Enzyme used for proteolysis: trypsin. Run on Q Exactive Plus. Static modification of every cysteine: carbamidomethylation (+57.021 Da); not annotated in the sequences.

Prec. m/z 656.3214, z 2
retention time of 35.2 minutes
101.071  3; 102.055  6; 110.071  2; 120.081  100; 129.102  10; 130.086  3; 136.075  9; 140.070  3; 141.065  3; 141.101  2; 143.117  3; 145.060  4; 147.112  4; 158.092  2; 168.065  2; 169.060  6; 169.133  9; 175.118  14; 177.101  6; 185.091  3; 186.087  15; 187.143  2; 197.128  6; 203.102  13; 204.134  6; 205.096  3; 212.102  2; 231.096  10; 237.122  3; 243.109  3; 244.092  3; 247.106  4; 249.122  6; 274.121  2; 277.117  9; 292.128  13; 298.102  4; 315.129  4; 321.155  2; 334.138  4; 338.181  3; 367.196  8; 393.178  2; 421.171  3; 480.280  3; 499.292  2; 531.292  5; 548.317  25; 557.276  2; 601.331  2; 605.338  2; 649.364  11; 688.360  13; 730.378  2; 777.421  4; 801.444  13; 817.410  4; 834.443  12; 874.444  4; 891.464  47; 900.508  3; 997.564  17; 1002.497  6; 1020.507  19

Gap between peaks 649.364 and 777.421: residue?
The difference is 128.057, which corresponds to glutamine (Q), residue mass 128.059.

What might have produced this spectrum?
- SGFEGGQTPLYR (almost certain, 99%)

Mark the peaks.
175.118  y1
338.181  y2
548.317  y4
649.364  y5
777.421  y6
834.443  y7
891.464  y8
1020.507  y9
145.060  b2
292.128  b3
421.171  b4
158.092  y1-NH3
321.155  y2-NH3
531.292  y4-NH3
817.410  y7-NH3
874.444  y8-NH3
1002.497  y9-H2O
274.121  b3-H2O
393.178  a4
177.101  internal GF-CO
186.087  internal GQ
205.096  internal GF
243.109  internal GGQ
244.092  internal EGG
249.122  internal FE-CO
277.117  internal FE
334.138  internal GFE
101.071  immonium Q
102.055  immonium E
120.081  immonium F
136.075  immonium Y

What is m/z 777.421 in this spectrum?
The peak at m/z 777.421 comes from y6, that is, the last 6 residues (QTPLYR), charge 1+.

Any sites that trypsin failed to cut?
None were missed.

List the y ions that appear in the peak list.
y1, y2, y4, y5, y6, y7, y8 and y9.